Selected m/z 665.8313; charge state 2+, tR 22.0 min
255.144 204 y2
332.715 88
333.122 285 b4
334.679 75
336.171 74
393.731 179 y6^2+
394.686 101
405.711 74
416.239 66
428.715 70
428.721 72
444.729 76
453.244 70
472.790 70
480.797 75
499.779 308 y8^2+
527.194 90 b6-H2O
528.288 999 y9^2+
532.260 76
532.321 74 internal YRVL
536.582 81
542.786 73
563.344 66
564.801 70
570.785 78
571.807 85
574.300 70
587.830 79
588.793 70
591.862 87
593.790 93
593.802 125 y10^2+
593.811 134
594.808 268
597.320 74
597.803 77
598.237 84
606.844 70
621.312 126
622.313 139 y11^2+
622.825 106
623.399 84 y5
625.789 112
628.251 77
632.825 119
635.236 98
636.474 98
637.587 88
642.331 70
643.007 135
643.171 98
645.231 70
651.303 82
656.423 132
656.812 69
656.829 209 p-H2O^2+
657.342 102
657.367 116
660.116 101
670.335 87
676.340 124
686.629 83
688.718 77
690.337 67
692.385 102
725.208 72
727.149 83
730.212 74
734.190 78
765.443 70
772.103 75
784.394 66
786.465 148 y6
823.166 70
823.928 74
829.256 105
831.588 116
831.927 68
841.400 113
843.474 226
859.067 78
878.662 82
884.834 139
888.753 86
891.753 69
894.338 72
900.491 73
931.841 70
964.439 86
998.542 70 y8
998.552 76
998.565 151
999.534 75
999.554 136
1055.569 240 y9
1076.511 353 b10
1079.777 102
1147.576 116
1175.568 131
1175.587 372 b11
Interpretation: SGMGPDYRVLVH (prob. 99%)
Modified residues: none | Error: -1.4 ppm | Intensity explained: 33% | Source protein: Proteasome subunit alpha type-2 (Psma2, P49722) | Location: 77-88 | Species: Mus musculus | Measured neutral mass: 1329.648 Da

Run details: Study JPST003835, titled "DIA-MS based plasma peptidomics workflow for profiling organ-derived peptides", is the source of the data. organism=Mus musculus. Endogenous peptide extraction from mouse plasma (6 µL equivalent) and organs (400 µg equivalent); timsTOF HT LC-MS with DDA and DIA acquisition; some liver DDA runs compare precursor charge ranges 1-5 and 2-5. Sample details: material: cerebellum; extract: endogenous peptide extract. Digestion enzyme: none used. Mass spectrometer used: timsTOF HT.